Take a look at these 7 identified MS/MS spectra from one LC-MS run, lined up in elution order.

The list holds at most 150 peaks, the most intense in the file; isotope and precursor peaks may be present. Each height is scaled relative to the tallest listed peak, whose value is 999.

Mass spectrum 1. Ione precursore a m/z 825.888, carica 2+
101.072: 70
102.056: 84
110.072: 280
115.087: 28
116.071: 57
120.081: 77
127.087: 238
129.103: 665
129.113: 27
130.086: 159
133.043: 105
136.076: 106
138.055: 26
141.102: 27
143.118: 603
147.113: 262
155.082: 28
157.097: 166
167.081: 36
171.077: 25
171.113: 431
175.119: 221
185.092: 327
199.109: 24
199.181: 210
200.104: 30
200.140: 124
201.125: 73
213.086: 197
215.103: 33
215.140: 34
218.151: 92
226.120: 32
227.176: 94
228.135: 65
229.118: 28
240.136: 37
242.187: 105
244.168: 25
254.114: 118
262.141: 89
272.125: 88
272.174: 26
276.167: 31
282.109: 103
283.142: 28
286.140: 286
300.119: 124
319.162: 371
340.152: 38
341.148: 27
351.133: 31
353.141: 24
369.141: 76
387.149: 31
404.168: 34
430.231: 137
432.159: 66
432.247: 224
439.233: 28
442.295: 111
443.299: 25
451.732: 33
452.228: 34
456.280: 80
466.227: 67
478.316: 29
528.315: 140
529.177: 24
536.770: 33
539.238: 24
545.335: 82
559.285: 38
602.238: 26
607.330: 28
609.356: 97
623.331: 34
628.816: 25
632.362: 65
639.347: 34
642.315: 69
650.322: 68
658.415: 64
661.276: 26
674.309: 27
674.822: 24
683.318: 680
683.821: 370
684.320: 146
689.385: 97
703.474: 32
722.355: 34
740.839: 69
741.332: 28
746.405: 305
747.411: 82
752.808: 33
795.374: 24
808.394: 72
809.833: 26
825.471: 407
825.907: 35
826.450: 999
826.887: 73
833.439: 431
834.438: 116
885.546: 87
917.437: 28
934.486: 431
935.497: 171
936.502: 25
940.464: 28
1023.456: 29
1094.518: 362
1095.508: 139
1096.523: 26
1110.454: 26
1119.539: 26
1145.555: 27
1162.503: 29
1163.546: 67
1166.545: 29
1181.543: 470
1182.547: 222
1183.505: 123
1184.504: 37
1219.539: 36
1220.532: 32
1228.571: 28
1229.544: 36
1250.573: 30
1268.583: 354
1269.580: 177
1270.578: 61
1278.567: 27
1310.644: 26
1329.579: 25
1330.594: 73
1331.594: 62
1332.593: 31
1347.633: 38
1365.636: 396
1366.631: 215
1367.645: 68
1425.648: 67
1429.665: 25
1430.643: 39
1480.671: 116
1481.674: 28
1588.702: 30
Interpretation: AVDPSSC[Carbamidomethyl]TSGGSLLGDK
Reliability: 0.99
Share of listed intensity explained: 63%
Protein: Methylmalonic aciduria type A protein, mitochondrial (MMAA, Q8IVH4)
Organism: Homo sapiens
Neutral mass: 1649.761 Da
Peak identities: y1-H2O at 129.10, y1-NH3 at 130.09, C(cam) immonium at 133.04, a2 at 143.12, y1 at 147.11, int PS-CO at 157.10, int PS-H2O at 167.08, b2 at 171.11, int PS at 185.09, int LL-CO at 199.18, int SL at 201.13, int DP at 213.09, int VD at 215.10, int LL at 227.18, int PSS-H2O at 254.11, y2 at 262.14, int PSS at 272.13, int DPS-H2O at 282.11, b3 at 286.14, int DPS at 300.12, y3 at 319.16, int DPSS at 387.15, int PSSC[Carbamidomethyl] at 432.16, y4 at 432.25, y5 at 545.34, y6 at 632.36, y14-H2O(2+) at 674.31, y14(2+) at 683.32, y14(2+) iso1 at 683.82, y14(2+) iso2 at 684.32, y7 at 689.39, y15(2+) at 740.84, y8 at 746.41, y8 iso1 at 747.41, y9 at 833.44, y9 iso1 at 834.44, y10 at 934.49, y10 iso1 at 935.50, y10 iso2 at 936.50, y11 at 1094.52, y12-H2O at 1163.55, y12 at 1181.54, y12 iso1 at 1182.55, b13 at 1219.54, b13 iso1 at 1220.53, y13-H2O at 1250.57, y13 at 1268.58, y13 iso1 at 1269.58, y13 iso2 at 1270.58, y14-H2O at 1347.63, y14 at 1365.64, y14 iso1 at 1366.63, y14 iso2 at 1367.65, y15 at 1480.67, y15 iso1 at 1481.67

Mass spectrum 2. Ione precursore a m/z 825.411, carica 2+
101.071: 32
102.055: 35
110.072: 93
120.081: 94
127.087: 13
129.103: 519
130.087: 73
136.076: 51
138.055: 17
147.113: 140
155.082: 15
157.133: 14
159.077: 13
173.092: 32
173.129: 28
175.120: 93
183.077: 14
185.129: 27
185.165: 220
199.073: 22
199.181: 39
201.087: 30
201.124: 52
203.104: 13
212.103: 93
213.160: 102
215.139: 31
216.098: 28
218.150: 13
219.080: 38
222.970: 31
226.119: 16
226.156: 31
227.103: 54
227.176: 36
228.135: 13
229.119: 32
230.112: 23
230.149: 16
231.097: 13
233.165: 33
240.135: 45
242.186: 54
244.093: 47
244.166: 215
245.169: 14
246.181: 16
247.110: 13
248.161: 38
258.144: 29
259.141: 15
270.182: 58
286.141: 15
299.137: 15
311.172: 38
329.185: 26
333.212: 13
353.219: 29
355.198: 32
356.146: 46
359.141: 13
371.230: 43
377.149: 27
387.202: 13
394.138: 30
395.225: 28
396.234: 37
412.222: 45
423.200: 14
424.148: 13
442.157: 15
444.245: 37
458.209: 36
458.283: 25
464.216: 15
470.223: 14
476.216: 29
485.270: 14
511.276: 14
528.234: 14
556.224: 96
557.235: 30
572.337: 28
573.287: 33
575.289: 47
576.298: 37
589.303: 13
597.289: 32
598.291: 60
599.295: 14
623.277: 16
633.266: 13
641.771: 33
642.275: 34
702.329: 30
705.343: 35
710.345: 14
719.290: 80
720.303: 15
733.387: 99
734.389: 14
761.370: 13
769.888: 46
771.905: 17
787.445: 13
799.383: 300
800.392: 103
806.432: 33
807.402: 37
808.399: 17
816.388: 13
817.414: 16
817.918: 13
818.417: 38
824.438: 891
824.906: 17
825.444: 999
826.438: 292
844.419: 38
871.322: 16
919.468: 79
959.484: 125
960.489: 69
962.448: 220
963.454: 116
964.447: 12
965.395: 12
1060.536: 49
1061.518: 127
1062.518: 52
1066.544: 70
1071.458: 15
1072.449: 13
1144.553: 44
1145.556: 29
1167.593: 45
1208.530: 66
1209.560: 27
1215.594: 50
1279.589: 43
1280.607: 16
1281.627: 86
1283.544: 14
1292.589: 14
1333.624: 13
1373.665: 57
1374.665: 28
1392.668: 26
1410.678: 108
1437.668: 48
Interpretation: IVGTAM[Oxidation]VYPEEAEPK
Reliability: 0.99
Share of listed intensity explained: 38%
Protein: DNA damage-binding protein 1 (DDB1, Q16531)
Organism: Homo sapiens
Neutral mass: 1648.807 Da
Peak identities: E immonium at 102.06, y1-H2O at 129.10, y1-NH3 at 130.09, Y immonium at 136.08, y1 at 147.11, a2 at 185.17, int GTA-H2O at 212.10, b2 at 213.16, y2-H2O at 226.16, int GTA at 230.11, int VGT-H2O at 240.14, a3 at 242.19, y2 at 244.17, y2 iso1 at 245.17, int VGT at 258.14, b3 at 270.18, int VGTA at 329.19, b4-H2O at 353.22, y3-H2O at 355.20, int PEE at 356.15, b4 at 371.23, int GTAM[Oxidation] at 377.15, y4 at 444.25, int PEEAE at 556.22, y5 at 573.29, b6 at 589.30, y6 at 702.33, y7 at 799.38, y7 iso1 at 800.39, y8 at 962.45, y8 iso1 at 963.45, y9 at 1061.52, y9 iso1 at 1062.52, y10-CH4SO at 1144.55, y10-CH4SO iso1 at 1145.56, y11-CH4SO at 1215.59, y11 at 1279.59, y13-CH4SO at 1373.67, y13-CH4SO iso1 at 1374.67, y13 at 1437.67

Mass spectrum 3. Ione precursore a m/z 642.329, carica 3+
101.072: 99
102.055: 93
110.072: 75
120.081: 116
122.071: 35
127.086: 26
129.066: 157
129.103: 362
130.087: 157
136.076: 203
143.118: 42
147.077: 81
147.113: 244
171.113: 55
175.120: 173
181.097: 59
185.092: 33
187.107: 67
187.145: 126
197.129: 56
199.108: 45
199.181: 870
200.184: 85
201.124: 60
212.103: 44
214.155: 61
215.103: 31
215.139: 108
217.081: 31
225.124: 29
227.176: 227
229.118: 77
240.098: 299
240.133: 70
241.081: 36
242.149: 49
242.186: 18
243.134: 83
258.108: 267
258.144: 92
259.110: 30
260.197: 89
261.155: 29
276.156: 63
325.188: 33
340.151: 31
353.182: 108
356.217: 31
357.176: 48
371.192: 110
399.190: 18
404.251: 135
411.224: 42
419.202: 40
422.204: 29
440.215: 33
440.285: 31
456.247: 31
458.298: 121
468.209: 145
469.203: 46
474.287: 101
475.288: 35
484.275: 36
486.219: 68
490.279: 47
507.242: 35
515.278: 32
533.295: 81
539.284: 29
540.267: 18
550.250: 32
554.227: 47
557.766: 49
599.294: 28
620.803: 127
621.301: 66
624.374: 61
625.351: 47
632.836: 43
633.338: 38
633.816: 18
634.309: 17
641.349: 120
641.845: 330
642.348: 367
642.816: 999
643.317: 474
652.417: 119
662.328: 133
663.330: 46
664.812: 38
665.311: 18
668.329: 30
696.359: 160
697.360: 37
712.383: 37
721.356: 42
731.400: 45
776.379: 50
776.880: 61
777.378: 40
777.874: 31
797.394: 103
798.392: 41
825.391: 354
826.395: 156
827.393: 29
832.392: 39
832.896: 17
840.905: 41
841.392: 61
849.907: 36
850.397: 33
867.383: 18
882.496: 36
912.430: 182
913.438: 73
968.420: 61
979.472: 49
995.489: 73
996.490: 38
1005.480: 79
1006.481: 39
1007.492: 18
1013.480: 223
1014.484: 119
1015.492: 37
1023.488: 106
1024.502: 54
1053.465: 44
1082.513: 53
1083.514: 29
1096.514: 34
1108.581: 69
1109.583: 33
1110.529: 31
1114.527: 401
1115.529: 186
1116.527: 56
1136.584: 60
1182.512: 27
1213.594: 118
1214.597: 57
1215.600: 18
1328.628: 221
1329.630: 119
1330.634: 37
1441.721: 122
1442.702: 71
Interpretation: IIEQLDVTTSEYEKEK
Reliability: 0.99
Share of listed intensity explained: 54%
Protein: 60 kDa heat shock protein, mitochondrial (HSPD1, P10809)
Organism: Homo sapiens
Neutral mass: 1923.965 Da
Peak identities: Q immonium at 101.07, E immonium at 102.06, y1-H2O at 129.10, y1-NH3 at 130.09, Y immonium at 136.08, y1 at 147.11, int DV-CO at 187.11, a2 at 199.18, a2 iso1 at 200.18, int VT at 201.12, int QL-CO at 214.16, int DV at 215.10, int IE-CO at 215.14, int SE at 217.08, int IE-H2O at 225.12, b2 at 227.18, int LD at 229.12, int EQ-H2O at 240.10, int QL at 242.15, int IE at 243.13, int EQ at 258.11, y2-H2O at 258.14, int EQ iso1 at 259.11, y2 at 276.16, int IEQ-H2O at 353.18, b3 at 356.22, int QLD at 357.18, int IEQ at 371.19, y3 at 404.25, int QLDV at 456.25, b4 at 484.28, int EQLD at 486.22, y8(2+) at 507.24, y4-H2O at 515.28, y4 at 533.30, int EYEK at 550.25, y9(2+) at 557.77, y11(2+) at 664.81, y11(2+) iso1 at 665.31, y5 at 696.36, y5 iso1 at 697.36, b6 at 712.38, y12(2+) at 721.36, y13-H2O(2+) at 776.38, y13-NH3(2+) at 776.88, y13-NH3(2+) iso1 at 777.38, y13-NH3(2+) iso2 at 777.87, y6 at 825.39, y6 iso1 at 826.40, y6 iso2 at 827.39, y14-H2O(2+) at 840.91, y14-NH3(2+) at 841.39, y14(2+) at 849.91, y7 at 912.43, y7 iso1 at 913.44, y8 at 1013.48, y8 iso1 at 1014.48, y8 iso2 at 1015.49, y9-H2O at 1096.51, y9 at 1114.53, y9 iso1 at 1115.53, y9 iso2 at 1116.53, y10 at 1213.59, y10 iso1 at 1214.60, y10 iso2 at 1215.60, y11 at 1328.63, y11 iso1 at 1329.63, y11 iso2 at 1330.63, y12 at 1441.72

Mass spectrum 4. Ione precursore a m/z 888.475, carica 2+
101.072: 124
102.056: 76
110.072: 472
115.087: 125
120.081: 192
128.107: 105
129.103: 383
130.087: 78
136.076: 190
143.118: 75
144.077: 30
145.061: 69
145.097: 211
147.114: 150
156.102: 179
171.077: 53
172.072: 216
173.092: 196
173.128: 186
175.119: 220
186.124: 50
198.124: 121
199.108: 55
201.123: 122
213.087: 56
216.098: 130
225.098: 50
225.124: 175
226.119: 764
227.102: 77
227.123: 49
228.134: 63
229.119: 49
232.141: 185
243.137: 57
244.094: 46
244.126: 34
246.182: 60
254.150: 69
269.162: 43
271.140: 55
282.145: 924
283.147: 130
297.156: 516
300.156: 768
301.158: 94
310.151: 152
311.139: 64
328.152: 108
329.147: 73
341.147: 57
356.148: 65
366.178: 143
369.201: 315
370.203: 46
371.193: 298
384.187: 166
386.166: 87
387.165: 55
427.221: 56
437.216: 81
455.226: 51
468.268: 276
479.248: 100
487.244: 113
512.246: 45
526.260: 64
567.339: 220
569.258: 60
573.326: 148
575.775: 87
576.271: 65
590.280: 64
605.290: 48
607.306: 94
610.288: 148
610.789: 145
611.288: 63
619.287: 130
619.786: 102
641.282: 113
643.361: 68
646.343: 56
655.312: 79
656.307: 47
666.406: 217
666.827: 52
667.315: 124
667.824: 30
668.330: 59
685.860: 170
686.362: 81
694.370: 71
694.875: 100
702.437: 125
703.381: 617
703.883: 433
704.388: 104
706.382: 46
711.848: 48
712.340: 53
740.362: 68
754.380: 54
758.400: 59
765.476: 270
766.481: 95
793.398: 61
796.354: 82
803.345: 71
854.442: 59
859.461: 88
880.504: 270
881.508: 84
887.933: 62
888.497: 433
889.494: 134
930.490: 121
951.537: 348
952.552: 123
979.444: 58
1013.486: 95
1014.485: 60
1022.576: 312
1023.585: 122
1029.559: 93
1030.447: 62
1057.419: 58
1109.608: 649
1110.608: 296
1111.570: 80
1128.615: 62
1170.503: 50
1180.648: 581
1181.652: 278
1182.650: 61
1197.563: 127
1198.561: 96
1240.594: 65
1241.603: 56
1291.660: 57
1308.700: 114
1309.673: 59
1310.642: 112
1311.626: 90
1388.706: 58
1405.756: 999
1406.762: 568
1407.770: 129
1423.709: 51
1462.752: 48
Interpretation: [Acetyl]-LSGAPQASAADVVVVHGR
Reliability: 0.99
Share of listed intensity explained: 59%
Protein: 3-ketoacyl-CoA thiolase, peroxisomal (ACAA1, P09110)
Organism: Homo sapiens
Neutral mass: 1774.935 Da
Peak identities: Q immonium at 101.07, H immonium at 110.07, a1 at 128.11, int SG at 145.06, b1 at 156.10, y1 at 175.12, int PQ-CO at 198.12, int SGA at 216.10, b2-H2O at 225.12, int PQ at 226.12, int PQ iso1 at 227.12, y2 at 232.14, b2 at 243.14, b3-H2O at 282.15, b3-H2O iso1 at 283.15, int APQ at 297.16, b3 at 300.16, b3 iso1 at 301.16, y3 at 369.20, y3 iso1 at 370.20, b4 at 371.19, int PQAS at 384.19, int PQASA at 455.23, y4 at 468.27, int PQASAA at 526.26, y5 at 567.34, y13-NH3(2+) at 646.34, y6 at 666.41, y14-H2O(2+) at 694.37, y14-NH3(2+) at 694.88, y14(2+) at 703.38, y14(2+) iso1 at 703.88, y14(2+) iso2 at 704.39, b8 at 754.38, y16-H2O(2+) at 758.40, y7 at 765.48, y7 iso1 at 766.48, y8 at 880.50, y8 iso1 at 881.51, y9 at 951.54, y10 at 1022.58, y10 iso1 at 1023.59, y11 at 1109.61, y11 iso1 at 1110.61, y12 at 1180.65, y12 iso1 at 1181.65, y12 iso2 at 1182.65, b14-NH3 at 1291.66, y14 at 1405.76, y14 iso1 at 1406.76, y14 iso2 at 1407.77

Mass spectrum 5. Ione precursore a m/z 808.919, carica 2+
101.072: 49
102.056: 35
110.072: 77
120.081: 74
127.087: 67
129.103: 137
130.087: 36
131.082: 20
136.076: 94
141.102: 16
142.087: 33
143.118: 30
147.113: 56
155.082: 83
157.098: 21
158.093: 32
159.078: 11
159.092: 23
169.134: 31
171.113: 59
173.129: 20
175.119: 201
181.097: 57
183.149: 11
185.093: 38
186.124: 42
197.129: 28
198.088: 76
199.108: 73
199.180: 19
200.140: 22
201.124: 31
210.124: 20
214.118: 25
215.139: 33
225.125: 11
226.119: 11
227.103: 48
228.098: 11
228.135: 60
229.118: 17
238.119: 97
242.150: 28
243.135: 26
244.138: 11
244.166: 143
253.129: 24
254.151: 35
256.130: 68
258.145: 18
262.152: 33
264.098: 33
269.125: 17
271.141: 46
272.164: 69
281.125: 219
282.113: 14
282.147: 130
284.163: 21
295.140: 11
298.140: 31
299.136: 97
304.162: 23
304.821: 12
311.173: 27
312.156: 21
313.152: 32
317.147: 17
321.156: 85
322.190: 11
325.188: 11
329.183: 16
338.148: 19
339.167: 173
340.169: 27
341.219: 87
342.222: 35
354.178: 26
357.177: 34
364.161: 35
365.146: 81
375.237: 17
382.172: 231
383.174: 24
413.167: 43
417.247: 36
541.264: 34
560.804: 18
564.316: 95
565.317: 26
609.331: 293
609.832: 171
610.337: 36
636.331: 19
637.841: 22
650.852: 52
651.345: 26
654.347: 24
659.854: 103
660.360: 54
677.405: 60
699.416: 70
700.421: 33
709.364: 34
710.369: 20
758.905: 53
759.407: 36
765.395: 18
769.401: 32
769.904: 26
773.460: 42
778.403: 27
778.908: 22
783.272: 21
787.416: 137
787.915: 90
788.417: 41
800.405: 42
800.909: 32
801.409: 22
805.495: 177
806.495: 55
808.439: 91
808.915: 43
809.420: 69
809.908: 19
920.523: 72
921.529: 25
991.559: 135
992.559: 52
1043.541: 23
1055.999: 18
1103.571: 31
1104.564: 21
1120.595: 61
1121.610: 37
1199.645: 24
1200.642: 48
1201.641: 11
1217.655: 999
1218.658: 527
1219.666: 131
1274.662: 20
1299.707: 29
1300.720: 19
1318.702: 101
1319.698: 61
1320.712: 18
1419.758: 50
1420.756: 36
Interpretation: [Carbamyl]-GPTTPEADKIFLER
Reliability: 0.99
Share of listed intensity explained: 59%
Neutral mass: 1615.823 Da
Peak identities: E immonium at 102.06, F immonium at 120.08, y1-NH3 at 158.09, int PT-CO at 171.11, y1 at 175.12, int PT-H2O at 181.10, b2 at 198.09, int PT at 199.11, int LE-CO at 215.14, int LE-H2O at 225.13, int PE at 227.10, int LE at 243.14, a3 at 271.14, b3-H2O at 281.13, int PEA at 298.14, b3 at 299.14, y2 at 304.16, b4-H2O at 382.17, b4-H2O iso1 at 383.17, int PEAD at 413.17, y3 at 417.25, int PEADK at 541.26, y9(2+) at 560.80, y4 at 564.32, y4 iso1 at 565.32, y10(2+) at 609.33, y10(2+) iso1 at 609.83, y10(2+) iso2 at 610.34, y11-H2O(2+) at 650.85, y11-NH3(2+) at 651.35, int PEADKI at 654.35, y11(2+) at 659.85, y11(2+) iso1 at 660.36, y5 at 677.41, y13(2+) at 758.91, y13(2+) iso1 at 759.41, precursor-NH3(2+) at 800.41, precursor-NH3(2+) iso1 at 800.91, precursor-NH3(2+) iso2 at 801.41, y6 at 805.50, y6 iso1 at 806.50, precursor(2+) at 808.92, precursor(2+) iso1 at 809.42, y7 at 920.52, y7 iso1 at 921.53, y8 at 991.56, y8 iso1 at 992.56, y9-NH3 at 1103.57, y9 at 1120.60, y10-H2O at 1199.65, y10 at 1217.66, y10 iso1 at 1218.66, y10 iso2 at 1219.67, y11 at 1318.70, y11 iso1 at 1319.70, y11 iso2 at 1320.71, y12 at 1419.76, y12 iso1 at 1420.76

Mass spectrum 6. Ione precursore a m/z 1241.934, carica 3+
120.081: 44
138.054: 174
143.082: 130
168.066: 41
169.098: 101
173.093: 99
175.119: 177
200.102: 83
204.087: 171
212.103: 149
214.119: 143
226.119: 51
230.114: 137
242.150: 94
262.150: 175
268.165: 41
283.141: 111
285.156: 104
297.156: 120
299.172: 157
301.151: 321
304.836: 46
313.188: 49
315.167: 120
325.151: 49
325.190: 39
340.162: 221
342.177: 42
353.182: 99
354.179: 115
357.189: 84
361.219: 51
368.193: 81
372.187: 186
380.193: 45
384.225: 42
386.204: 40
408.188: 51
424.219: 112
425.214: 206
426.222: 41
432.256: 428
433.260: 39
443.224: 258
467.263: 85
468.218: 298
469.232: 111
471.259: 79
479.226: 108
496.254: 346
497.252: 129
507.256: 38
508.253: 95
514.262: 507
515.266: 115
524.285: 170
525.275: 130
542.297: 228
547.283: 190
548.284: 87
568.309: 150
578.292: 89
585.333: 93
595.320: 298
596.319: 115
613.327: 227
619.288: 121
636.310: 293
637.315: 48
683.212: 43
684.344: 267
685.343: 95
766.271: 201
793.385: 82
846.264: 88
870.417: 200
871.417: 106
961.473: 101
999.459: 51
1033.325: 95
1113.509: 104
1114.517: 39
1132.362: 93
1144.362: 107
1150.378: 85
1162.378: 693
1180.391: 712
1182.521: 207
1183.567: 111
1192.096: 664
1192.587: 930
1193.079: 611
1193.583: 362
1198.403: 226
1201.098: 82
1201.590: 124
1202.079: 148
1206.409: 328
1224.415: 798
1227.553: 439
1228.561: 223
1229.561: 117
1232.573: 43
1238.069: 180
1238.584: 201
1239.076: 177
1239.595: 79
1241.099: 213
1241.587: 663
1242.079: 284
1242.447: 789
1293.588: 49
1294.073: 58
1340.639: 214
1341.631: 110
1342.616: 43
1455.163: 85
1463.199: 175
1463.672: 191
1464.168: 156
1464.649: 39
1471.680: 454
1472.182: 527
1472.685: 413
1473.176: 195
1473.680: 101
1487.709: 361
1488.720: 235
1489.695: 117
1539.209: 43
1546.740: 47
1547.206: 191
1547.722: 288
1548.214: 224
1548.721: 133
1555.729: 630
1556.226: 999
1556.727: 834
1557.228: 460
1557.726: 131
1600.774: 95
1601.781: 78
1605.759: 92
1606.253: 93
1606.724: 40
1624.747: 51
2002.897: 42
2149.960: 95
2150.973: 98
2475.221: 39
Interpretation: AAATQAVPAPNQQPEVFC[Carbamidomethyl]NQIFINNEWHDAVSR via the M+1 peak
Reliability: 0.90
Share of listed intensity explained: 51%
Protein: Aldehyde dehydrogenase, mitochondrial (ALDH2, P05091)
Organism: Homo sapiens
Neutral mass: 3722.780 Da (M+1 peak)
Peak identities: F immonium at 120.08, b2 at 143.08, int PA at 169.10, int AT at 173.09, y1 at 175.12, int QA at 200.10, int PN at 212.10, b3 at 214.12, int QP at 226.12, int TQ at 230.11, int QI at 242.15, y2 at 262.15, int AVP at 268.17, int APN at 283.14, b4-H2O at 297.16, int QAV at 299.17, int ATQ at 301.15, b4 at 315.17, int PNQ at 340.16, int INN at 342.18, int QQP at 354.18, y3 at 361.22, int AATQ at 372.19, int PAPN at 380.19, b5-H2O at 425.21, b5-H2O iso1 at 426.22, y4 at 432.26, y4 iso1 at 433.26, b5 at 443.22, int PNQQ at 468.22, b6-H2O at 496.25, int PAPNQ at 508.25, b6 at 514.26, b6 iso1 at 515.27, y5 at 547.28, y5 iso1 at 548.28, a7 at 585.33, b7-H2O at 595.32, b7-H2O iso1 at 596.32, b7 at 613.33, int PAPNQQ at 636.31, int PAPNQQ iso1 at 637.32, y6 at 684.34, y6 iso1 at 685.34, y7 at 870.42, y7 iso1 at 871.42, y8 at 999.46, y9 at 1113.51, y9 iso1 at 1114.52, y10 at 1227.55, y10 iso1 at 1228.56, y10 iso2 at 1229.56, y20(2+) at 1238.07, y21-NH3(2+) at 1293.59, y11 at 1340.64, y11 iso1 at 1341.63, y24-NH3(2+) at 1463.20, y24(2+) at 1471.68, y24(2+) iso1 at 1472.18, y24(2+) iso2 at 1472.69, y24(2+) iso3 at 1473.18, y12 at 1487.71, y12 iso1 at 1488.72, y26-H2O(2+) at 1546.74, y26-NH3(2+) at 1547.21, y26(2+) at 1555.73, y26(2+) iso1 at 1556.23, y26(2+) iso2 at 1556.73, y26(2+) iso3 at 1557.23, y13 at 1600.77, y13 iso1 at 1601.78, y16 at 2002.90, y17 at 2149.96, y17 iso1 at 2150.97

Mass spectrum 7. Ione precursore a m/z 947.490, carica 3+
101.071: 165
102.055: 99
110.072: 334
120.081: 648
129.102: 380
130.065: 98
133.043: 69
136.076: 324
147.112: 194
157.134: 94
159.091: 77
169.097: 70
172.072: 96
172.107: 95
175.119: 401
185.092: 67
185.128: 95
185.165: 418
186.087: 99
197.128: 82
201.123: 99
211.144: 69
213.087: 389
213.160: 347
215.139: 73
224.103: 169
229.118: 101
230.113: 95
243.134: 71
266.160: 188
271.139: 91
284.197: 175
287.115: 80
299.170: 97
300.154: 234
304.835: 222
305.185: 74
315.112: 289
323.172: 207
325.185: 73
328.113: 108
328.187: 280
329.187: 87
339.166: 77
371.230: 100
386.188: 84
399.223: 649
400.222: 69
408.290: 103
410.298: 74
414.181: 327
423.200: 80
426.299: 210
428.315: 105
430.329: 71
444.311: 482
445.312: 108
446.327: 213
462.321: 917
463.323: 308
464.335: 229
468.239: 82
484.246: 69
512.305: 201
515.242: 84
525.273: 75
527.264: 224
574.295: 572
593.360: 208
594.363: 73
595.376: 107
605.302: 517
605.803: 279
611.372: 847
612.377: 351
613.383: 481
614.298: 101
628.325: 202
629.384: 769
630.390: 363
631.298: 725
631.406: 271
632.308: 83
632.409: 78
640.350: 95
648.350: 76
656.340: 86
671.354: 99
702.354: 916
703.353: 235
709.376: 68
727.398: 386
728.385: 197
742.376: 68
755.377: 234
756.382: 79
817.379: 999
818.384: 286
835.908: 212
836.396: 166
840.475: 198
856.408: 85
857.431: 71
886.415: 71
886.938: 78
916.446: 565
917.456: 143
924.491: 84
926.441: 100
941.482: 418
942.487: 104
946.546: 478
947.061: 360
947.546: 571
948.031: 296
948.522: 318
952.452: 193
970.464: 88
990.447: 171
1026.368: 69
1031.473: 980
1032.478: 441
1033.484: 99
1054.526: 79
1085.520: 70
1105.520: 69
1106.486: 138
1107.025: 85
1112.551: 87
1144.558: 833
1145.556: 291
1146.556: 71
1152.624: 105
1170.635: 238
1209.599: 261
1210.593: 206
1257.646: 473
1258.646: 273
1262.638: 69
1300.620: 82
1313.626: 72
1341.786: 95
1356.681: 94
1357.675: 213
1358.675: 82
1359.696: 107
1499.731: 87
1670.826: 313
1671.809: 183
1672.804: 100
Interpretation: VIDAISGAITQTPGC[Carbamidomethyl]VLLDVDAGPSTNR
Reliability: 0.99
Share of listed intensity explained: 40%
Protein: Formimidoyltransferase-cyclodeaminase (FTCD, O95954)
Organism: Homo sapiens
Neutral mass: 2839.448 Da
Peak identities: Q immonium at 101.07, C(cam) immonium at 133.04, y1 at 175.12, a2 at 185.17, b2 at 213.16, int IDA at 300.15, int PGC[Carbamidomethyl] at 315.11, b3 at 328.19, b3 iso1 at 329.19, a4 at 371.23, b4 at 399.22, b4 iso1 at 400.22, int PGC[Carbamidomethyl]V at 414.18, b5 at 512.31, int PGC[Carbamidomethyl]VL at 527.26, y5 at 574.30, y6-NH3 at 614.30, int PGC[Carbamidomethyl]VLL at 640.35, y7 at 702.35, y7 iso1 at 703.35, b8-H2O at 709.38, b8 at 727.40, y8 at 817.38, y8 iso1 at 818.38, y16(2+) at 835.91, b9 at 840.48, y9 at 916.45, y9 iso1 at 917.46, precursor-H2O(3+) at 941.48, y10 at 1031.47, y10 iso1 at 1032.48, y10 iso2 at 1033.48, y22-H2O(2+) at 1112.55, y11 at 1144.56, y11 iso1 at 1145.56, y11 iso2 at 1146.56, b12-H2O at 1152.62, b12 at 1170.64, y12 at 1257.65, y12 iso1 at 1258.65, y14-NH3 at 1499.73, y16 at 1670.83

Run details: The biological material was derived from Homo sapiens. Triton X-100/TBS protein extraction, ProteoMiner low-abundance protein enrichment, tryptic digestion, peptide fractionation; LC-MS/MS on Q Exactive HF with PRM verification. Sample conditions: material: liver tissue; method: LC-MS/MS, Q Exactive HF. The data were collected using HCD fragmentation.